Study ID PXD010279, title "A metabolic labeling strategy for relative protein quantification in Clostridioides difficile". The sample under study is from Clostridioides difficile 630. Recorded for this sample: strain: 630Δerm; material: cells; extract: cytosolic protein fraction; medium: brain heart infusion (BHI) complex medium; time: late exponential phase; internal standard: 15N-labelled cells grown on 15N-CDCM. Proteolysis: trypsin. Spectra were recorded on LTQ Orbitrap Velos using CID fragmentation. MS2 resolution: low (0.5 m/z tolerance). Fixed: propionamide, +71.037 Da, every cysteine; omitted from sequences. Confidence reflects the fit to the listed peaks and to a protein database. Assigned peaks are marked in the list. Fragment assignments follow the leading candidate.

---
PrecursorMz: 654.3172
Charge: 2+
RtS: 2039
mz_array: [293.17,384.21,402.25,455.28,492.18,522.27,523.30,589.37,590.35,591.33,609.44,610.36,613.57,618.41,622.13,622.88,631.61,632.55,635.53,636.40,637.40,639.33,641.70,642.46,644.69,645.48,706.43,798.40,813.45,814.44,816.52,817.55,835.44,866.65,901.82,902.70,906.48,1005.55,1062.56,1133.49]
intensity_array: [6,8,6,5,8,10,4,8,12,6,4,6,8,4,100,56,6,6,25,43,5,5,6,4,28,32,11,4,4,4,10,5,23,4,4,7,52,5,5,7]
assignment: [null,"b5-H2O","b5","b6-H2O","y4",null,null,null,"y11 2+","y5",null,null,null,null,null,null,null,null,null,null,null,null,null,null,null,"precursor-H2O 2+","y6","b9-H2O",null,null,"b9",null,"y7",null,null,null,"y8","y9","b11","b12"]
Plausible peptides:
1. GASSVAEDVM[+15.9949]VAR	firm
Modified residues: oxidation on M10 | Calculated monoisotopic mass: 1306.6187 Da